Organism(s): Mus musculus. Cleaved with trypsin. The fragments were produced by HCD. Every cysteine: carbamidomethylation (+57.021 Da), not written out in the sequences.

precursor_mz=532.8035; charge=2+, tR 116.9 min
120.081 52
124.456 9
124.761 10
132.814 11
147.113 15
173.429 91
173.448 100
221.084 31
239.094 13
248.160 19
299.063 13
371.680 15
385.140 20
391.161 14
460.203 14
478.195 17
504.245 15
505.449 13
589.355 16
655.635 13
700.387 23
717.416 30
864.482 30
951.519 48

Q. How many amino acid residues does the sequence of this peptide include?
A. 9 residues long.

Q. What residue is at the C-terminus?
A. Lysine [K].

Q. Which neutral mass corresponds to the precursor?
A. In daltons, 1063.592, from (m/z − 1.00728) × 2.

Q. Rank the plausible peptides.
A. LSFQDILTK, 99%

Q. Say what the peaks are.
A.
120.081: immonium F
147.113: y1
248.160: y2
391.161: FQD internal
478.195: SFQD internal
504.245: FQDI internal
589.355: y5
700.387: y6-NH3
717.416: y6
864.482: y7
951.519: y8

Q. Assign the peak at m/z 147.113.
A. It is y1 at m/z 147.113: the last residue (K), charge 1+.

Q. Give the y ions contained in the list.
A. y1, y2, y5, y6, y7 and y8.

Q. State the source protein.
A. Membrane-spanning 4-domains, subfamily A, member 14 (Ms4a14, A0A087WSD2), residues 703 to 711.